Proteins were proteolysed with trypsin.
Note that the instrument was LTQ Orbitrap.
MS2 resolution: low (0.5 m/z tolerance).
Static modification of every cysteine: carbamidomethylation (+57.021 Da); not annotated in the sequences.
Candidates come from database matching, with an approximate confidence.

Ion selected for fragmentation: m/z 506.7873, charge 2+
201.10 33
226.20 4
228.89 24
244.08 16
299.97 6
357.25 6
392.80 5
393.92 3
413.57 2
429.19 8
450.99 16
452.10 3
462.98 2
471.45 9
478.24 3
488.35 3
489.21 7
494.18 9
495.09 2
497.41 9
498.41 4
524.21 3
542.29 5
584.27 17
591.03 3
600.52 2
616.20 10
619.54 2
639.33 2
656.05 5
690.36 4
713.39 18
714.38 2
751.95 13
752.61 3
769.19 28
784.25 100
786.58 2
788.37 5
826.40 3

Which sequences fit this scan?
DIAELNLPK (confident, 99%)

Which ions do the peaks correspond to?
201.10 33 a2
226.20 4 y2-H2O
228.89 24 b2
244.08 16 y2
299.97 6 b3
357.25 6 none
392.80 5 y7^2
393.92 3 none
413.57 2 none
429.19 8 b4
450.99 16 none
452.10 3 none
462.98 2 none
471.45 9 y4
478.24 3 none
488.35 3 none
489.21 7 none
494.18 9 none
495.09 2 none
497.41 9 none
498.41 4 none
524.21 3 b5-H2O
542.29 5 b5
584.27 17 y5
591.03 3 none
600.52 2 none
616.20 10 none
619.54 2 none
639.33 2 b6-NH3
656.05 5 b6
690.36 4 none
713.39 18 y6
714.38 2 y6 M+1
751.95 13 none
752.61 3 none
769.19 28 b7
784.25 100 y7
786.58 2 none
788.37 5 none
826.40 3 none

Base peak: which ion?
You are looking at y7 at m/z 784.25, which corresponds to the last 7 residues (AELNLPK), charge 1+.

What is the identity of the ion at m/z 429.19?
The m/z 429.19 peak is b4, meaning the first 4 residues (DIAE), charge 1+.